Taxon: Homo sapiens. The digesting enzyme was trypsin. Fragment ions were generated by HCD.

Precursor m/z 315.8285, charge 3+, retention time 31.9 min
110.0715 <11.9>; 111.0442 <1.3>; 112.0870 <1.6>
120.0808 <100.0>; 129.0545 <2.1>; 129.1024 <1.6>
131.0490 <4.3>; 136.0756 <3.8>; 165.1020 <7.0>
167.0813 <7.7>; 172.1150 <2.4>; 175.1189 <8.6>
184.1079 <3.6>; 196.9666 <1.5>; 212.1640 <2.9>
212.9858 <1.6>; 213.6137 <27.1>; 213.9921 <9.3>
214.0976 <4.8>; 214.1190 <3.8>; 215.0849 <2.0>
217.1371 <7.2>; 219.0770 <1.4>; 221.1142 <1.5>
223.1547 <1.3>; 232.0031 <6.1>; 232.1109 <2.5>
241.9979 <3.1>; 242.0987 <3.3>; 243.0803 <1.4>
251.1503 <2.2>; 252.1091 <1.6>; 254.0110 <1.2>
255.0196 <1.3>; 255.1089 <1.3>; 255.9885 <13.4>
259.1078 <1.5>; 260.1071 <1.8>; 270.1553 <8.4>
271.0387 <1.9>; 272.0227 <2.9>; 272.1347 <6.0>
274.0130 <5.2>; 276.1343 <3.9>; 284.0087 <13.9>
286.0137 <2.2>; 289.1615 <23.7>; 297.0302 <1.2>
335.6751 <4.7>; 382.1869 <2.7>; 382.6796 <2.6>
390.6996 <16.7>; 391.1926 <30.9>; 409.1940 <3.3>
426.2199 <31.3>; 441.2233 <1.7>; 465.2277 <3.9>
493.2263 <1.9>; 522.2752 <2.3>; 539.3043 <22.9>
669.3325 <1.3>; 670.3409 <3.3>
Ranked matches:
- FQMLHNR	0.99
Molecular formula: C41H64N14O10S
Matched intensity: 65%
Bonds covered: 5 of 6
Source protein: Centrosomal protein of 135 kDa (CEP135, Q66GS9)
Protein positions: 883-889
Organism: Homo sapiens
Labelled peaks:
- 110.0715: imm(H)
- 112.0870: imm(R-NH3)
- 120.0808: imm(F)
- 175.1189: y1
- 213.6137: y3++
- 223.1547: int(LH-CO)
- 232.1109: int(QM-CO)
- 251.1503: int(LH)
- 252.1091: int(HN)
- 259.1078: b2-NH3
- 260.1071: int(QM)
- 270.1553: y4++
- 272.1347: y2-NH3
- 276.1343: b2
- 289.1615: y2
- 335.6751: y5++
- 391.1926: y6-NH3++
- 409.1940: y3-NH3
- 426.2199: y3
- 522.2752: y4-NH3
- 539.3043: y4
- 670.3409: y5